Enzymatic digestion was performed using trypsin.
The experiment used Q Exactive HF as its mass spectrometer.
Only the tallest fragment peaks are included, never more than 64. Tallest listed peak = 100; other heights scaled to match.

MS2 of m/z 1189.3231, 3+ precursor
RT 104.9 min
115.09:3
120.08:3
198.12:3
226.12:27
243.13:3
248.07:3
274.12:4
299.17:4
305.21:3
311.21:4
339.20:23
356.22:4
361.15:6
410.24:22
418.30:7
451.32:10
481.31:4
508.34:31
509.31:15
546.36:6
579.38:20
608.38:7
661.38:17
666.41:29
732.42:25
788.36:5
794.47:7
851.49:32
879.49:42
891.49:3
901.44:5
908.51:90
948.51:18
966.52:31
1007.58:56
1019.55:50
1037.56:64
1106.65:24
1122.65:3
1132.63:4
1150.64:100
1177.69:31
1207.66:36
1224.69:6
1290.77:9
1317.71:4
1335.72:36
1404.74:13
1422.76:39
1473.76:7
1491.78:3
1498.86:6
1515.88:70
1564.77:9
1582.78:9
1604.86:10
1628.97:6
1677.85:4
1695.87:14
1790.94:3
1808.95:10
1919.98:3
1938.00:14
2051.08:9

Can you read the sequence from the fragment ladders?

Taking the precursor at m/z 1189.3231 with its charge of 3+, we get a neutral mass of 3564.947 Da.

From a start of water plus a proton (19.018), the y ions read from the C-terminal end:
y1 451.32: +432.30 = K(+304.21)
y2 508.34: +57.02 = G
y3 579.38: +71.04 = A
y4 666.41: +87.03 = S
y5 794.47: +128.06 = Q
y6 851.49: +57.02 = G
y7 908.51: +57.02 = G
y8 1007.58: +99.07 = V
y9 1106.65: +99.07 = V
y10 1177.69: +71.04 = A
y11 1290.77: +113.08 = L/I
y13 1515.88: +225.11 = possibly P + Q
y14 1628.97: +113.09 = L/I
What remains between the final y ion and the whole peptide (MH+)? 1936.98 = a stretch of undetermined residues

Series: b; read from: N-terminus; start: a proton (1.007):
b1 418.30: +417.29 = L/I with the terminal +304.21
b2 546.36: +128.06 = Q
b3 661.38: +115.02 = D
b4 732.42: +71.04 = A
b5 879.49: +147.07 = F
b6 966.52: +87.03 = S
b7 1037.56: +71.04 = A
b8 1150.64: +113.08 = L/I
b9 1207.66: +57.02 = G
b10 1335.72: +128.06 = Q
b11 1422.76: +87.04 = S
b12 1582.78: +160.02 = C(+57.02)
b13 1695.87: +113.09 = L/I
b14 1808.95: +113.08 = L/I
b15 1938.00: +129.05 = E
b16 2051.08: +113.08 = L/I

Sequence with mass gaps: (tmtpro)-LQDAFSALGQSC(cam)LLEL{225.11}LAVVGGQSAGK(tmtpro). L stands for leucine or isoleucine, which have the same mass.

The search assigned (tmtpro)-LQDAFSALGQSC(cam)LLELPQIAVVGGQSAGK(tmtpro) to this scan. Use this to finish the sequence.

The gap of 225.11 is PQ, calculated 225.111.
Peptide mass: 3564.947 Da (calculated).

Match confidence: 0.99
Marked peaks: 1150.64 (b8) | 908.51 (y7) | 1515.88 (y13) | 1037.56 (b7) | 1007.58 (y8) | 1019.55 (b7-18) | 879.49 (b5) | 1422.76 (b11) | 1335.72 (b10) | 1207.66 (b9) | 851.49 (y6) | 966.52 (b6) | 508.34 (y2) | 1177.69 (y10) | 666.41 (y4) | 226.12 (PQ internal) | 732.42 (b4) | 1106.65 (y9) | 339.20 (LPQ internal) | 410.24 (PQIA internal) | 579.38 (y3) | 948.51 (b6-18) | 661.38 (b3) | 509.31 (PQIAV internal) | 1938.00 (b15) | 1695.87 (b13) | 1404.74 (b11-18) | 451.32 (y1) | 1808.95 (b14) | 1582.78 (b12) | 1564.77 (b12-18) | 1290.77 (y11) | 2051.08 (b16) | 794.47 (y5) | 418.30 (b1) | 608.38 (PQIAVV internal) | 1498.86 (y13-17) | 546.36 (b2) | 1628.97 (y14) | 361.15 (SC(cam)L internal) | 1677.85 (b13-18) | 274.12 (C(cam)L internal) | 299.17 (LGQ internal) | 356.22 (LLE internal) | 1317.71 (b10-18) | 1132.63 (b8-18) | 1790.94 (b14-18) | 243.13 (LE internal) | 120.08 (Imm-F) | 1919.98 (b15-18) | 198.12 (PQ-28 internal) | 1122.65 (a8) | 248.07 (SC(cam) internal) | 305.21 (tag ion) | 891.49 (y7-17)